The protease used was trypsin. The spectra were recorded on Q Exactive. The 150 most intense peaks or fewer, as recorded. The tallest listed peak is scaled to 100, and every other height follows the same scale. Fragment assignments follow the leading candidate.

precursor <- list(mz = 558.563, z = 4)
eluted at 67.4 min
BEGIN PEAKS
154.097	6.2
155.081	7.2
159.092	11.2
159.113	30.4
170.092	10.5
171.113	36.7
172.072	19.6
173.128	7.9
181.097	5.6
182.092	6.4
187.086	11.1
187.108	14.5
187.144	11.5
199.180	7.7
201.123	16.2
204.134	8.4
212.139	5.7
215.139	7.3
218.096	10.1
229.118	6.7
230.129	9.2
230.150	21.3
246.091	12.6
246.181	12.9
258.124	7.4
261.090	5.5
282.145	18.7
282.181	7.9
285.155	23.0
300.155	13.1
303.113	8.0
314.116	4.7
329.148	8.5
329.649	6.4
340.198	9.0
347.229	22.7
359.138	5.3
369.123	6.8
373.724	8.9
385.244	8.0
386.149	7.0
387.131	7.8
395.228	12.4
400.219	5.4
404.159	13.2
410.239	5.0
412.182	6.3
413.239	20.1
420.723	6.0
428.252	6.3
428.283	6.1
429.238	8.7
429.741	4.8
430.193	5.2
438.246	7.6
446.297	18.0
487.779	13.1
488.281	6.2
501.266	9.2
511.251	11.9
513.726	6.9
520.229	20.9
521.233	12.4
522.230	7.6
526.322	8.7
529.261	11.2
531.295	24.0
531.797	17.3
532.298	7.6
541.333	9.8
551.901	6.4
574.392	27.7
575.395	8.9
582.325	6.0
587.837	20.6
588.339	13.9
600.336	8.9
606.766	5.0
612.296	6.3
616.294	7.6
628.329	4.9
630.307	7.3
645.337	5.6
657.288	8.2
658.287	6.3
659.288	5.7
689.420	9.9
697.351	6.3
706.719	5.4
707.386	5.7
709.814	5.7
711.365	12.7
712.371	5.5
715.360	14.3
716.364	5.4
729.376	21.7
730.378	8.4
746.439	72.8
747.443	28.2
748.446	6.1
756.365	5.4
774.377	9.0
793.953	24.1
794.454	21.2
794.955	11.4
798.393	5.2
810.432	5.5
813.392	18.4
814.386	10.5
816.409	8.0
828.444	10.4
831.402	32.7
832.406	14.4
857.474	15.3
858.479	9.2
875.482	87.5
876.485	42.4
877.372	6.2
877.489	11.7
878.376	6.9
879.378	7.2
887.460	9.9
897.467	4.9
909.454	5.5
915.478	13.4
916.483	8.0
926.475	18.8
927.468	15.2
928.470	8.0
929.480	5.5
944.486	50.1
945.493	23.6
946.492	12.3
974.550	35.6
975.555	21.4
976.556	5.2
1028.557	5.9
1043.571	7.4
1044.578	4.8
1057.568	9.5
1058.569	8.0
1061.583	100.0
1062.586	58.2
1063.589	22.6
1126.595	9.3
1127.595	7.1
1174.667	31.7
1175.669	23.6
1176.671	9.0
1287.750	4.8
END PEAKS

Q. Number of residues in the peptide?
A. It has 21 residues.

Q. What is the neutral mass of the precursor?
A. Multiplying (m/z − 1.00728) by 4 gives a neutral mass of 2230.223 Da.

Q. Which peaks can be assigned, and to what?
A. 159.113 -> internal SV-CO; 171.113 -> b2; 172.072 -> internal GN; 173.128 -> internal IS-CO; 187.108 -> internal SV; 201.123 -> internal IS; 212.139 -> internal TK-H2O; 215.139 -> y4-NH3^2; 218.096 -> internal NM-CO; 229.118 -> internal VE; 230.150 -> internal TK; 246.091 -> internal NM; 246.181 -> y2; 282.145 -> internal PTT-H2O; 285.155 -> b3; 300.155 -> internal PTT; 303.113 -> internal GNM; 347.229 -> y3; 373.724 -> y7^2; 400.219 -> internal GDKV; 404.159 -> internal GNMT; 413.239 -> internal PTTI; 428.252 -> internal TKPT; 428.283 -> y4-H2O; 429.238 -> y8-H2O^2; 429.741 -> y8-H2O^2 iso1; 430.193 -> internal EGDK; 438.246 -> y8^2; 446.297 -> y4; 487.779 -> y9^2; 488.281 -> y9^2 iso1; 526.322 -> internal PTTII; 531.295 -> y10^2; 531.797 -> y10^2 iso1; 532.298 -> y10^2 iso2; 574.392 -> y5; 575.395 -> y5 iso1; 587.837 -> y11^2; 588.339 -> y11^2 iso1; 645.337 -> b6; 689.420 -> y6; 706.719 -> y20^3; 746.439 -> y7; 747.443 -> y7 iso1; 748.446 -> y7 iso2; 793.953 -> y15^2; 794.454 -> y15^2 iso1; 794.955 -> y15^2 iso2; 857.474 -> y8-H2O; 858.479 -> y8-H2O iso1; 875.482 -> y8; 876.485 -> y8 iso1; 877.489 -> y8 iso2; 926.475 -> b9-H2O; 944.486 -> b9; 945.493 -> b9 iso1; 946.492 -> b9 iso2; 974.550 -> y9; 975.555 -> y9 iso1; 976.556 -> y9 iso2; 1043.571 -> y10-H2O; 1044.578 -> y10-H2O iso1; 1057.568 -> b10; 1058.569 -> b10 iso1; 1061.583 -> y10; 1062.586 -> y10 iso1; 1063.589 -> y10 iso2; 1174.667 -> y11; 1175.669 -> y11 iso1; 1176.671 -> y11 iso2; 1287.750 -> y12

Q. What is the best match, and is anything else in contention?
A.
1. IGNMTKPTTIISVEGDKVTVK (0.99)

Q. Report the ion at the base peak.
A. The peak at m/z 1061.583 belongs to y10, i.e. the last 10 residues (SVEGDKVTVK), charge 1+.